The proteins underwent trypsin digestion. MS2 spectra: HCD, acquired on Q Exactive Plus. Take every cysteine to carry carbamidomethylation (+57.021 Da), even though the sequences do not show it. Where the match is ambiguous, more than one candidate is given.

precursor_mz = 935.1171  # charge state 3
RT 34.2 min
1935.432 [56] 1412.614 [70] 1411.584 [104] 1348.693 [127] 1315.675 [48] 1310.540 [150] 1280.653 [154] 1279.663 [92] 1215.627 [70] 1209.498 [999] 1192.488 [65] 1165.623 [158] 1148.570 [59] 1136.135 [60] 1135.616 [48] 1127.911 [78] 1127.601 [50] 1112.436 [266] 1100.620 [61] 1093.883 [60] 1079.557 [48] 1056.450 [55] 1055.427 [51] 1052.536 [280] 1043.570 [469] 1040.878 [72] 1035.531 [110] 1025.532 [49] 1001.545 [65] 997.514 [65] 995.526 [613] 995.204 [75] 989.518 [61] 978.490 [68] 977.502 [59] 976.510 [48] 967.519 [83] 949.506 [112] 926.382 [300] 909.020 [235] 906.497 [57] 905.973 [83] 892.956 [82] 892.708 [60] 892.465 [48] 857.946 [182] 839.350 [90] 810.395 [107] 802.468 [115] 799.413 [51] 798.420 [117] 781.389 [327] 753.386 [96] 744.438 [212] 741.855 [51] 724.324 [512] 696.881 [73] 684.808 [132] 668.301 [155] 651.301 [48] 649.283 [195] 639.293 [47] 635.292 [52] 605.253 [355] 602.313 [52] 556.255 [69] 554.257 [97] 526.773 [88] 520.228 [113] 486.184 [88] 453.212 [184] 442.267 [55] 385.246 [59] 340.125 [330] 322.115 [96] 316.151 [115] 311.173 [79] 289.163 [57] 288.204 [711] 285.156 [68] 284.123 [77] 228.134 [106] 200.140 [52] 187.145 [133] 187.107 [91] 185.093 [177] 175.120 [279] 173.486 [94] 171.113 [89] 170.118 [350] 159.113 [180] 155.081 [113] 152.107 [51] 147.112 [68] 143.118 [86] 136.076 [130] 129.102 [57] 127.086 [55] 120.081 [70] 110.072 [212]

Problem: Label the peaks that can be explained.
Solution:
m/z 175.120: y1 +R
m/z 289.163: y2 +N
m/z 520.228: y4 +CA
m/z 724.324: y6 +GF
m/z 839.350: y7 +D
m/z 926.382: y8 +S
m/z 1055.427: y9 +E
m/z 1112.436: y10 +G
m/z 1209.498: y11 +P
m/z 605.253: y11^2+
m/z 1310.540: y12 +T
m/z 1411.584: y13 +T
m/z 340.125: b3 +DSH
m/z 453.212: b4 +I
m/z 554.257: b5 +T
m/z 668.301: b6 +N
m/z 781.389: b7 +L
m/z 995.526: b8 +K[hydroxyisobutyryl]
m/z 1052.536: b9 +G
m/z 526.773: b9^2+
m/z 1165.623: b10 +L
m/z 1279.663: b11 +N
m/z 696.881: b12^2+ +L
m/z 1192.488: y11-NH3
m/z 322.115: b3-H2O
m/z 977.502: b8-H2O
m/z 978.490: b8-NH3
m/z 753.386: a7
m/z 967.519: a8
m/z 127.086: int. PG-CO
m/z 143.118: int. GL-CO
m/z 155.081: int. PG
m/z 171.113: int. GL
m/z 200.140: int. NL-CO
m/z 228.134: int. NL
m/z 284.123: int. PGE
m/z 285.156: int. GLN
m/z 385.246: int. LK[hydroxyisobutyryl]G
m/z 442.267: int. NLK[hydroxyisobutyryl]
m/z 486.184: int. PGESD
m/z 110.072: imm H
m/z 120.081: imm F

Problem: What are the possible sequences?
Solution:
1. DSHITNLK[hydroxyisobutyryl]GLNLTTPGESDGFCANR | 0.90

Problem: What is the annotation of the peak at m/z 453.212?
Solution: mz=453.212; ion=b4; description=the first 4 residues (DSHI), charge 1+

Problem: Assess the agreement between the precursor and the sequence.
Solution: Theoretical m/z = 935.1154, thus error = +1.9 ppm.